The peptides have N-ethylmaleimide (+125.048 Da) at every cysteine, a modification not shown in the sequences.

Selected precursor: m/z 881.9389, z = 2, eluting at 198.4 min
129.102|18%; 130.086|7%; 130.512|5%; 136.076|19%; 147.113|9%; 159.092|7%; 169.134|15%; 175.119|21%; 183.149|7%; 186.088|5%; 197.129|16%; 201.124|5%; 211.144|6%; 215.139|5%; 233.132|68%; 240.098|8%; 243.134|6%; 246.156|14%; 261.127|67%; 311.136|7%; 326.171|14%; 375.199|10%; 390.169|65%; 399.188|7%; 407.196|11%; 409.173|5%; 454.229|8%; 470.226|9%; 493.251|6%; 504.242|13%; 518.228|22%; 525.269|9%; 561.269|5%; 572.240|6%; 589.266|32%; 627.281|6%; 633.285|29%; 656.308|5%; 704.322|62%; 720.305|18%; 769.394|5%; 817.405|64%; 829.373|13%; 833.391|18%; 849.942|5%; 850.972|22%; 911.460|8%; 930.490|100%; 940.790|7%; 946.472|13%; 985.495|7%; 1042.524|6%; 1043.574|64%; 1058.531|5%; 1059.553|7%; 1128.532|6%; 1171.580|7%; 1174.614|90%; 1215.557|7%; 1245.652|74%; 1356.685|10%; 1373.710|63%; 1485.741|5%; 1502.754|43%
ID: M[Oxidation]LEQAMILLAEEEAR
Estimated confidence: secure
Calculated monoisotopic mass: 1761.8641 Da | Error: -0.5 ppm | Intensity explained: 81% | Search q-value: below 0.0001 | Organism: Drosophila melanogaster
Fragment ions: y1 (175.119), y2 (246.156), y3 (375.199), y4 (504.242), y5 (633.285), y6 (704.322), y7 (817.405), y8 (930.490), y9 (1043.574), y10 (1174.614), y11 (1245.652), y12 (1373.710), y13 (1502.754), b2 (261.127), b3 (390.169), b4 (518.228), b5 (589.266), b6 (720.305), b7 (833.391), b8 (946.472), b9 (1059.553), y12-NH3 (1356.685), b2-CH4SO (197.129), b3-CH4SO (326.171), b4-CH4SO (454.229), b5-CH4SO (525.269), b5-NH3 (572.240), b6-CH4SO (656.308), b7-CH4SO (769.394), b9-NH3 (1042.524), a2 (233.132), a5 (561.269), precursor-CH4SO(2+) (849.942), int LE-CO (215.139), int LE (243.134)

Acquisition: The analysed material came from Drosophila melanogaster. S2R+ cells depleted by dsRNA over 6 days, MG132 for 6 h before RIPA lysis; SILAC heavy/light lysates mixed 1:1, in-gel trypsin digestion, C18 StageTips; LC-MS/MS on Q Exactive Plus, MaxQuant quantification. Sample conditions: strain: S2R+; material: cells; genotype: control knockdown (lacZ dsRNA). Proteins were proteolysed with trypsin. Setup: Q Exactive Plus, HCD.